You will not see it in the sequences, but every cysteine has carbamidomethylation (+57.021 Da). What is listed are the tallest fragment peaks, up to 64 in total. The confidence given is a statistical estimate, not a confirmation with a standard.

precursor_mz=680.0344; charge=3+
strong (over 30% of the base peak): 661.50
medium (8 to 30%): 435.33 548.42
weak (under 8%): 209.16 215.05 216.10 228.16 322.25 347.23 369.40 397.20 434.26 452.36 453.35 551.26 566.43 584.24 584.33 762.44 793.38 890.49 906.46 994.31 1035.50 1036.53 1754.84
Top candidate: HGVQELEIELQSQLSK(lac)K (35%)
Neutral mass: 2037.081 Da
Peak labels: y2 = 347.23, b7^2+ = 397.20, y3 = 434.26, b5 = 551.26, y6 = 762.44, b7 = 793.38, y7 = 890.49, b8 = 906.46, b9 = 1035.50

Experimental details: Sampled organism(s): Homo sapiens. Recorded for this sample: strain: HepG2; material: cells; health: hepatoblastoma; genotype: SIRT1 knockout; extract: lysine lactylation peptide enrichment (pan anti-Kla). Protease: trypsin. Which instrument and fragmentation? Q Exactive HF and HCD.